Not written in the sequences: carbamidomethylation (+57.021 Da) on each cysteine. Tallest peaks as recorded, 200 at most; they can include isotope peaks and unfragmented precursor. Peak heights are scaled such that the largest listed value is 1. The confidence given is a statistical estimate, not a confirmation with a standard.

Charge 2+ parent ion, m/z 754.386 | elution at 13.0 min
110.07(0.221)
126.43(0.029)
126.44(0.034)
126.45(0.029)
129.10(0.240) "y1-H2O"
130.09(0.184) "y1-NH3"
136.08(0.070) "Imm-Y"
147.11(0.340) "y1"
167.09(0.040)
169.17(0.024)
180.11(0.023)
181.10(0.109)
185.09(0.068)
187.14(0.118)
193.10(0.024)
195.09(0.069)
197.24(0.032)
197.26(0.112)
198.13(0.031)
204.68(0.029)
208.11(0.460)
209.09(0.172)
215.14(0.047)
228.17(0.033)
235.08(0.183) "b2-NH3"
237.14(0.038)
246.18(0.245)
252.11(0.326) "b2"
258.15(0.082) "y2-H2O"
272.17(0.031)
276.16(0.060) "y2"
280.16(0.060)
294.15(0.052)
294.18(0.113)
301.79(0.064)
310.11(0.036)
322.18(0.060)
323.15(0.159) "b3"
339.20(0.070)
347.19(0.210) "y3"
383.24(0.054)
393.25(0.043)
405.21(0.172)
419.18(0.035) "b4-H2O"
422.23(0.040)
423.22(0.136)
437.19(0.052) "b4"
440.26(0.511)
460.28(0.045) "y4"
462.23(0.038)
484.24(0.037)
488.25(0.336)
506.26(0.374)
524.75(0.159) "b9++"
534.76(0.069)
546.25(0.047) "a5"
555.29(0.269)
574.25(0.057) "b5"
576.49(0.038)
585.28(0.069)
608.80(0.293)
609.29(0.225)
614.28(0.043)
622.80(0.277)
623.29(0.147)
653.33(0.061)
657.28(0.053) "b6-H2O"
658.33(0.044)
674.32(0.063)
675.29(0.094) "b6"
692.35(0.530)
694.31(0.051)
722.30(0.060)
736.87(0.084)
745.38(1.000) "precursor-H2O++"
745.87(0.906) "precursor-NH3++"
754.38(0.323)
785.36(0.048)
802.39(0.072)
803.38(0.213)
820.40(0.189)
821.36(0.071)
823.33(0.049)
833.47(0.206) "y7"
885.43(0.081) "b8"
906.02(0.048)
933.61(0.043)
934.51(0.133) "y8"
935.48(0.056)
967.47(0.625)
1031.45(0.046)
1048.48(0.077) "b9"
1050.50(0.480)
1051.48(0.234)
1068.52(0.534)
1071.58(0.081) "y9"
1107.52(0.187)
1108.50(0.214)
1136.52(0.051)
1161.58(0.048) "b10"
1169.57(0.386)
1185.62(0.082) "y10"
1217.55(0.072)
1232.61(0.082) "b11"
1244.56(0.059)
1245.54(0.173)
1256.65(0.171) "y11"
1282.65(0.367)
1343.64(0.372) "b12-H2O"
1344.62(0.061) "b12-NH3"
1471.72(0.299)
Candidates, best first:
* NHANHTPLYLAEK (99%)
Modifications: none
Formula: C67H102N20O20
Bonds covered: 10 of 12
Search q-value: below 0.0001
Organism: Sordaria macrospora
Precursor neutral mass: 1506.757 Da
Order not fixed by the main ion series: N1-H2, P7-L8
Probable second peptide in the scan: QPLTTFQHDGHVK/2 at m/z 754.39, with y2 = 246.18, b3 = 339.20, y3 = 383.24, y4 = 440.26, y5 = 555.29, y6 = 692.35, y7 = 820.40, y8 = 967.47, y9 = 1068.52, y10 = 1169.57, y11 = 1282.65

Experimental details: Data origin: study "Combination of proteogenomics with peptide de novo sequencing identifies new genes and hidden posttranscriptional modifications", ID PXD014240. The biological material was derived from Sordaria macrospora. Recorded for this sample: strain: R19027 (wild type); genotype: wild type; genome: PRJNA391581; material: mycelium; time: 7 days; medium: BMM liquid medium; method: trypsin digestion, pH 8. Proteolytic enzyme: trypsin.